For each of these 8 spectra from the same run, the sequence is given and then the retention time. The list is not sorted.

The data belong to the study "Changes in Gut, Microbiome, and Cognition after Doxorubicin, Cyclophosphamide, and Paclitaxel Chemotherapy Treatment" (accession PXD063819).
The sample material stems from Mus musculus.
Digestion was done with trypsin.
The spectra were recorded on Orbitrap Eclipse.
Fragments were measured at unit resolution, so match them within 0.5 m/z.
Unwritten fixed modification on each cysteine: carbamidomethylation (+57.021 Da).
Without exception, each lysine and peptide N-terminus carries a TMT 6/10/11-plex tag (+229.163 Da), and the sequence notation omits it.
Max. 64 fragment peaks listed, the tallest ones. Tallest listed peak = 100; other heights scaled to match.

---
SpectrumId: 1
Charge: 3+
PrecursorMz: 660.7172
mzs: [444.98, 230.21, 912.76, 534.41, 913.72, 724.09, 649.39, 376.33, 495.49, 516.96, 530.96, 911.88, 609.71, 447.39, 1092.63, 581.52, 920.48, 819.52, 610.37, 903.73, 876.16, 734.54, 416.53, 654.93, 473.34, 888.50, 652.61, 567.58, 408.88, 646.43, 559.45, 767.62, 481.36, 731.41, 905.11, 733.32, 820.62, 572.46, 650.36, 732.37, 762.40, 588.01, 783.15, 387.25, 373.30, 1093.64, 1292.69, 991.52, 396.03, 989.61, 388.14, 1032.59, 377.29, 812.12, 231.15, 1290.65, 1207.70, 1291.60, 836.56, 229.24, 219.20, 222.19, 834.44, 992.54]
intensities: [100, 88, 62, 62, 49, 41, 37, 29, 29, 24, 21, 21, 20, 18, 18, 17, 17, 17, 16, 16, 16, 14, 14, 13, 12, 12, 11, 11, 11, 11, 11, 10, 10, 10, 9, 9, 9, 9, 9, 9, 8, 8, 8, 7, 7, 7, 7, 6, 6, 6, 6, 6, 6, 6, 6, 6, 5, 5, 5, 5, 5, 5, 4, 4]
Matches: {"WKDTATGLDSAK": "99%"}
Peak labels:
444.98 → b3^2
534.41 → y3
724.09 → b9^2
649.39 → y4
376.33 → y1
495.49 → b4^2
530.96 → b5^2
609.71 → b7^2
447.39 → y2
1092.63 → y9
581.52 → b6^2
920.48 → y7
819.52 → y6
654.93 → precursor-18^3
888.50 → b3
767.62 → b10^2
820.62 → y6 13C
572.46 → b6-18^2
650.36 → y4 13C
762.40 → y5
783.15 → y11^2
387.25 → b2^2
1093.64 → y9 13C
991.52 → y8
989.61 → b4
377.29 → y1 13C
1207.70 → y10
992.54 → y8 13C
Retention time: 30.9 min

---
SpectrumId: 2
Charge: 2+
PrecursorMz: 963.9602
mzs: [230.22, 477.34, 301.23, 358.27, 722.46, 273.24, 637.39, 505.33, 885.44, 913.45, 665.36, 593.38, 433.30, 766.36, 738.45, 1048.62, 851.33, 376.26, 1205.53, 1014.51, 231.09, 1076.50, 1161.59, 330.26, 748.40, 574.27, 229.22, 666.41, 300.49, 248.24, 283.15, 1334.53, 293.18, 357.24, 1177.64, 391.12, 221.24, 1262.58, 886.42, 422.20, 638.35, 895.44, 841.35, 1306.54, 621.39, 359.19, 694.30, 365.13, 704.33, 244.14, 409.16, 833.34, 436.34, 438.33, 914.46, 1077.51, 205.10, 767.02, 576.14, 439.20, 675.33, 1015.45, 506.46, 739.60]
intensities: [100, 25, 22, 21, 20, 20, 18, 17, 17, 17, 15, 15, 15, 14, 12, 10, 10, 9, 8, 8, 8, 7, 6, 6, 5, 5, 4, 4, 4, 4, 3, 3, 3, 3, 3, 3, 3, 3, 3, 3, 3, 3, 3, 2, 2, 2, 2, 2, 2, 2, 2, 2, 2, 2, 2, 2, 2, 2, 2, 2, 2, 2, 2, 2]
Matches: {"AGFCTFYEECGK": "99%"}
Peak labels:
477.34 → a3
301.23 → b1
358.27 → b2
722.46 → y4
273.24 → a1
637.39 → a4
505.33 → b3
885.44 → a6
913.45 → b6
665.36 → b4
593.38 → y3
433.30 → y2
766.36 → b5
738.45 → a5
1048.62 → a7
851.33 → y5
376.26 → y1
1205.53 → b8
1014.51 → y6
1076.50 → b7
1161.59 → y7
330.26 → a2
748.40 → b5-18
666.41 → b4 13C
1334.53 → b9
1177.64 → a8
1262.58 → y8
895.44 → b6-18
704.33 → y4-18
833.34 → y5-18
914.46 → b6 13C
1077.51 → b7 13C
1015.45 → y6 13C
506.46 → b3 13C
Retention time: 39.2 min

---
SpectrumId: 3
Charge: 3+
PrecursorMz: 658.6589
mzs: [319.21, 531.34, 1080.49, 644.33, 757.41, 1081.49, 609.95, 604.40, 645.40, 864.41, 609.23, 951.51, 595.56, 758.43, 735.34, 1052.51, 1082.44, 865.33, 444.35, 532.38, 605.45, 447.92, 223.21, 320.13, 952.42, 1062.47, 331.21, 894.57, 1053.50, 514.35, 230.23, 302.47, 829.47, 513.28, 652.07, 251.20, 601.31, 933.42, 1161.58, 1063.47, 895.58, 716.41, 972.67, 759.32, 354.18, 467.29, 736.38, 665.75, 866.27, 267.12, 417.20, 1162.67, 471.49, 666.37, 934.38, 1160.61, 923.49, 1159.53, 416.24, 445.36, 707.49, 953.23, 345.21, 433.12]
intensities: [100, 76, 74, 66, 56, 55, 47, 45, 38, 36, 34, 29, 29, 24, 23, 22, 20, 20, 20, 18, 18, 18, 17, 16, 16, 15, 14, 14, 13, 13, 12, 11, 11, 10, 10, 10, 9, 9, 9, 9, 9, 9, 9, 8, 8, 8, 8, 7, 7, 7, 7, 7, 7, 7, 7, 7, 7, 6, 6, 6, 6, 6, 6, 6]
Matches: {"TLCMESEHILPDGSR": "99%"}
Peak labels:
319.21 → y3
531.34 → y5
1080.49 → b7
644.33 → y6
757.41 → y7
1081.49 → b7 13C
604.40 → b3
864.41 → b5
609.23 → b8^2
951.51 → b6
758.43 → y7 13C
735.34 → b4
865.33 → b5 13C
444.35 → b2
532.38 → y5 13C
605.45 → b3 13C
447.92 → y8^2
952.42 → b6 13C
1062.47 → b7-18
331.21 → b1
894.57 → y8
513.28 → y5-18
933.42 → b6-18
1063.47 → b7-18 13C
895.58 → y8 13C
736.38 → b4 13C
665.75 → b9^2
417.20 → y4-17
934.38 → b6-18 13C
923.49 → a6
445.36 → b2 13C
707.49 → a4
Retention time: 34.0 min

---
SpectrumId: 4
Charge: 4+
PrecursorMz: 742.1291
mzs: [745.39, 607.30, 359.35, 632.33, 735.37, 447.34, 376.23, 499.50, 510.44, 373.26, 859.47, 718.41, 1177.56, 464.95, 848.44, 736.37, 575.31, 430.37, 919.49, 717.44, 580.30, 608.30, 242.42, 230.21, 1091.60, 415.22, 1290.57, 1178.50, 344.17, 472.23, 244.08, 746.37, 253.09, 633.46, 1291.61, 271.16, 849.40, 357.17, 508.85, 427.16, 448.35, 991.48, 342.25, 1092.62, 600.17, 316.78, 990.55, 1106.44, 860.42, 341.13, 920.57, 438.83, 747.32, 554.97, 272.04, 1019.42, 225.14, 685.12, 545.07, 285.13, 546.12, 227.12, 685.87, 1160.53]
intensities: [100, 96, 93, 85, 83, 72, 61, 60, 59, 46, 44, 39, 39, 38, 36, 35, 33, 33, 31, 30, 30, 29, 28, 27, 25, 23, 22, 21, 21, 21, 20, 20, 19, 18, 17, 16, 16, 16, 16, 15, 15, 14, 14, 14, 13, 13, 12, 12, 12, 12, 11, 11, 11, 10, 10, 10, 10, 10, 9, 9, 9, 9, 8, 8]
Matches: {"NACGINCSALLQDDITAAIQCAK": "99%"}
Peak labels:
745.39 → b5
607.30 → y3
632.33 → b4
735.37 → y4
447.34 → y2
376.23 → y1
859.47 → b6
1177.56 → b9
848.44 → y5
736.37 → y4 13C
575.31 → b3
919.49 → y6
608.30 → y3 13C
1091.60 → y8
415.22 → b2
1290.57 → b10
1178.50 → b9 13C
344.17 → b1
746.37 → b5 13C
633.46 → b4 13C
1291.61 → b10 13C
849.40 → y5 13C
448.35 → y2 13C
991.48 → a7
1092.62 → y8 13C
316.78 → b4^2
990.55 → y7
1106.44 → b8
860.42 → b6 13C
920.57 → y6 13C
1019.42 → b7
1160.53 → b9-17
Retention time: 58.7 min

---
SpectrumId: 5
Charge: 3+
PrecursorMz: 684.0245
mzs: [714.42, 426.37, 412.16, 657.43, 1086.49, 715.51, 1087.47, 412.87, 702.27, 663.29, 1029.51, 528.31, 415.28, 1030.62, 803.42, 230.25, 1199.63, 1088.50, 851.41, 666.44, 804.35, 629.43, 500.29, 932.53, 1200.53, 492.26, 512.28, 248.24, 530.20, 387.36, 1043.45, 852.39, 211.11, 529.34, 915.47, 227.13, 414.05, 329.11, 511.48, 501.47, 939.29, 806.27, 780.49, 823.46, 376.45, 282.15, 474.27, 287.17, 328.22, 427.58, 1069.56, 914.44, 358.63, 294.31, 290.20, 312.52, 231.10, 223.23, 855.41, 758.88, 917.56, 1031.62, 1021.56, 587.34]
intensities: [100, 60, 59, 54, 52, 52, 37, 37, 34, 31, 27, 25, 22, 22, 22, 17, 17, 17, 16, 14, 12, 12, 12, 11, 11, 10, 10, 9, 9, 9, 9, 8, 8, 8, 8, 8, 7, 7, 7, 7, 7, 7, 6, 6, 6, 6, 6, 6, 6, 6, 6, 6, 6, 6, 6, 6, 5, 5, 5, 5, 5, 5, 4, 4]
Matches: {"GQLEGHLGPETPLAMDR": "99%"}
Peak labels:
714.42 → b5
426.37 → b6^2
657.43 → b4
1086.49 → y10
715.51 → b5 13C
1087.47 → y10 13C
702.27 → y6
1029.51 → y9
528.31 → b3
415.28 → b2
1030.62 → y9 13C
803.42 → y7
1199.63 → y11
851.41 → b6
804.35 → y7 13C
629.43 → a4
500.29 → a3
932.53 → y8
1200.53 → y11 13C
492.26 → y4
387.36 → a2
852.39 → b6 13C
211.11 → y3^2
529.34 → b3 13C
915.47 → y8-17
511.48 → b8^2
823.46 → a6
474.27 → y4-18
287.17 → b1
914.44 → y8-18
290.20 → y2
1021.56 → b8
587.34 → y5-18
Retention time: 33.5 min

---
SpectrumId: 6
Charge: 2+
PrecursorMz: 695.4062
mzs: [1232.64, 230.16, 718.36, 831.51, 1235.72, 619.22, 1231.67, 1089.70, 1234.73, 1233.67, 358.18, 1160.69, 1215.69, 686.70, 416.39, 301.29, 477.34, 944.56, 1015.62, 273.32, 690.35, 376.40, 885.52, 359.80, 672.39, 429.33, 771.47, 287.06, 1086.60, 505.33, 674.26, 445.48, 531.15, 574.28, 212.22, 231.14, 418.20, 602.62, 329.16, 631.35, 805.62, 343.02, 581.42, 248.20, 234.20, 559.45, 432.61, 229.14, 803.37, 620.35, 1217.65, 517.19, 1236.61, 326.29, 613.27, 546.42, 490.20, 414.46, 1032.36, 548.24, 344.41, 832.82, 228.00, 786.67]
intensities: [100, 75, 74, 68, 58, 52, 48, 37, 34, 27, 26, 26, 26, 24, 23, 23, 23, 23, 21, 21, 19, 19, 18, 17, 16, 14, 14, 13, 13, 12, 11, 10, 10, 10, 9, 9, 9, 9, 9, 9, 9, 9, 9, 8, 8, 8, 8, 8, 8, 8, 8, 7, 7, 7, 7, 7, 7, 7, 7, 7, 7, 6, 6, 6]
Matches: {"AGFNVLLAAER": "99%"}
Peak labels:
718.36 → b5
831.51 → b6
619.22 → b4
1089.70 → y10
358.18 → b2
1215.69 → b10
686.70 → precursor-18^2
301.29 → b1
477.34 → a3
944.56 → b7
1015.62 → b8
273.32 → a1
885.52 → y8
672.39 → y6
771.47 → y7
287.06 → y2-17
1086.60 → b9
505.33 → b3
559.45 → y5
620.35 → b4 13C
Retention time: 44.9 min

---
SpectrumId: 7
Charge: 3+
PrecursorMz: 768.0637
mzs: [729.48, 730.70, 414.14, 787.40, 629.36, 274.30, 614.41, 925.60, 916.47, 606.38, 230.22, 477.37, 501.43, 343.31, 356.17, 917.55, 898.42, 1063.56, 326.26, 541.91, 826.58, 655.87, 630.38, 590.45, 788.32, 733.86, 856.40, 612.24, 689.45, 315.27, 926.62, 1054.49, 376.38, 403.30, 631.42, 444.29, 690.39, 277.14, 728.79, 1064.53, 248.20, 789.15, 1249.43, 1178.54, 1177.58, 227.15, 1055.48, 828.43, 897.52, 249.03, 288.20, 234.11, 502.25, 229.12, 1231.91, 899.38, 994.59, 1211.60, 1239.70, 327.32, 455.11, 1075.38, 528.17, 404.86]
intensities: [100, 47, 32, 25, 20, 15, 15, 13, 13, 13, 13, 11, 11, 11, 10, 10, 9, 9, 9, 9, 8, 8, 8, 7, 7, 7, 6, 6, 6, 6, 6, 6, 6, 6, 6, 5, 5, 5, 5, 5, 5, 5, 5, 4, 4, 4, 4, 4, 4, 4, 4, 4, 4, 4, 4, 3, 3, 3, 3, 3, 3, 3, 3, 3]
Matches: {"ITGLDPVEANFEGTPEEVR": "99%"}
Peak labels:
729.48 → b5
414.14 → b6^2 or b10^3
787.40 → y7
629.36 → y5
274.30 → y2
614.41 → b4
925.60 → b7
916.47 → y8
501.43 → b3
343.31 → b1
917.55 → y8 13C
898.42 → y8-18
1063.56 → y9
826.58 → b6
630.38 → y5 13C
788.32 → y7 13C
689.45 → y12^2
926.62 → b7 13C
403.30 → y3
444.29 → b2
1177.58 → y10
502.25 → b3 13C
899.38 → y8-18 13C
1239.70 → b10
Retention time: 48.2 min

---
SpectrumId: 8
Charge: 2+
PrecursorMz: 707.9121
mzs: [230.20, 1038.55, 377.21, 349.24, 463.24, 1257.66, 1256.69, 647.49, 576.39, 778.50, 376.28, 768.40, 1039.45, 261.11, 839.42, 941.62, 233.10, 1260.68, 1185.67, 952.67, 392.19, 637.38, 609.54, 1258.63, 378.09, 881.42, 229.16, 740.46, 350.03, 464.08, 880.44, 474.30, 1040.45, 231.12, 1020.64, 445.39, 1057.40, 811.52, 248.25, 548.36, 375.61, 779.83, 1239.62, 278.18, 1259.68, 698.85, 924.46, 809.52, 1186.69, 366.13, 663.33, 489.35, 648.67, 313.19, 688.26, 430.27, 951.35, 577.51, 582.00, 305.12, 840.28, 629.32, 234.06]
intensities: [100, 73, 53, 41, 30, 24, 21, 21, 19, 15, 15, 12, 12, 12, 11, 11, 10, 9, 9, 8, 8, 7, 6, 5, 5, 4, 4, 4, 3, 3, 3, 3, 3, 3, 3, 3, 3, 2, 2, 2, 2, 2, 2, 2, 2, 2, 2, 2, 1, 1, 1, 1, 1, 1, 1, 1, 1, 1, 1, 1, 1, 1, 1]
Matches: {"FPYMALSK": "99%"}
Peak labels:
1038.55 → y7
377.21 → b1
349.24 → a1
463.24 → y2
647.49 → y4
576.39 → y3
778.50 → y5
376.28 → y1
768.40 → b4
839.42 → b5
941.62 → y6
952.67 → b6
637.38 → b3
378.09 → b1 13C
740.46 → a4
464.08 → y2 13C
474.30 → b2
1020.64 → y7-18
445.39 → y2-18
811.52 → a5
648.67 → y4 13C
577.51 → y3 13C
840.28 → b5 13C
Retention time: 46.8 min